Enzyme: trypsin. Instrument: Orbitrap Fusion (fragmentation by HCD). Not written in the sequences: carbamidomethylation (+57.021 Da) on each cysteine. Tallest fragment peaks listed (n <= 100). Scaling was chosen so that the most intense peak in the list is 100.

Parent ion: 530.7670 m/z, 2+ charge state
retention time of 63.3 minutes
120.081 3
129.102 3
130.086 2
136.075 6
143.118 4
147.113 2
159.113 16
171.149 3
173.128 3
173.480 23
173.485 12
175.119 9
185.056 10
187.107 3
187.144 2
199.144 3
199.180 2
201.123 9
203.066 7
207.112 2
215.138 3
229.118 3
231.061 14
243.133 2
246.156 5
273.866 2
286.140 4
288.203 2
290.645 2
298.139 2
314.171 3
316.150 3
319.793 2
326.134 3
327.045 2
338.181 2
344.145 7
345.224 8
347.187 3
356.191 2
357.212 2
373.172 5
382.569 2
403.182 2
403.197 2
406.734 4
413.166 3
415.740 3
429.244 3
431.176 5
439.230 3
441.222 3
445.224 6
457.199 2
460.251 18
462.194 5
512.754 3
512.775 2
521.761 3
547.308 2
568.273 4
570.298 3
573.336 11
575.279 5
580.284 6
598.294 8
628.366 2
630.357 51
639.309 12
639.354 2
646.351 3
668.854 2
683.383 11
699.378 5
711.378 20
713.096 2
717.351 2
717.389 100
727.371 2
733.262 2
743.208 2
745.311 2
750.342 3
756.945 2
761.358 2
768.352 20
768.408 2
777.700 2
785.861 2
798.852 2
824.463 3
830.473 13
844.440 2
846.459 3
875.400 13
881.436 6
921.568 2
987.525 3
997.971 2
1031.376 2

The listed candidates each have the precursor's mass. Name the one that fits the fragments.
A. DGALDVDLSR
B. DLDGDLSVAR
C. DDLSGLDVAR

C: DDLSGLDVAR.

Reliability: 0.99
Fragment annotation: internal-LS-CO (173.128), y1 (175.119), internal-LS (201.123), a2 (203.066), internal-DL (229.118), b2 (231.061), y2 (246.156), internal-GLD (286.140), a3 (316.150), b3-H2O (326.134), b3 (344.145), y3 (345.224), internal-DLSG (373.172), a4 (403.182), y8-H2O++ (406.734), b4-H2O (413.166), y8++ (415.740), b4 (431.176), y4 (460.251), prec-H2O++ (521.761), y5 (573.336), y6 (630.357), y7-H2O (699.378), y7 (717.389), y8 (830.473)
Probably co-isolated: RGEGPTLIEAETYR, charge 3, m/z 531.27; its peaks: y2 (338.181), y3 (439.230), y4 (568.273), b6 (598.294), y5 (639.309), b7 (711.378), y6 (768.352), b8 (824.463), y7 (881.436)